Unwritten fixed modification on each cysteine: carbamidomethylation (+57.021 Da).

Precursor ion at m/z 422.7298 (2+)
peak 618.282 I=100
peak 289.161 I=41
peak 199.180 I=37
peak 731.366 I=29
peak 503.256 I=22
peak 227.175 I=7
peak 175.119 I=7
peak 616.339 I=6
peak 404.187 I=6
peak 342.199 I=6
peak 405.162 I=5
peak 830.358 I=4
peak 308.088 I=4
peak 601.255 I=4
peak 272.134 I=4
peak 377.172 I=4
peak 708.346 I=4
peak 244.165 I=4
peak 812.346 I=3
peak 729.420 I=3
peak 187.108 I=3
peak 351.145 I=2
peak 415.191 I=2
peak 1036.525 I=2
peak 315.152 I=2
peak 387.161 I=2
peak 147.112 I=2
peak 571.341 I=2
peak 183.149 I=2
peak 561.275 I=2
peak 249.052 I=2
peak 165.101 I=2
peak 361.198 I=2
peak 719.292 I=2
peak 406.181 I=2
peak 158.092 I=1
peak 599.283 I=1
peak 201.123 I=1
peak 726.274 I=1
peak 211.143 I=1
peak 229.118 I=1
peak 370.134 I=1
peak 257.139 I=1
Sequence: LLDVDNR
Estimated probability: 0.99
Mods: none
Formula: C35H61N11O13
Error: +0.0 ppm
Intensity explained: 79%
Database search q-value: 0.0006
From protein: Cytochrome c oxidase subunit 2 (MT-CO2, P00403)
Precursor neutral mass: 843.445 Da
Interpreted peaks:
| m/z | ion |
|---|---|
| 618.282 | y5 |
| 289.161 | y2 |
| 199.180 | a2 |
| 731.366 | y6 |
| 503.256 | y4 |
| 227.175 | b2 |
| 175.119 | y1 |
| 404.187 | y3 |
| 342.199 | b3 |
| 601.255 | y5-NH3 |
| 272.134 | y2-NH3 |
| 387.161 | y3-NH3 |
| 158.092 | y1-NH3 |
| 201.123 | internal LD-CO |
| 229.118 | internal LD |

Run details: The sample derives from Homo sapiens. Conditions of this sample: material: kidney glomeruli (laser-microdissected, FFPE biopsy); clinical group: control (time zero kidney transplant). The sample was digested using trypsin. MS used: Q Exactive.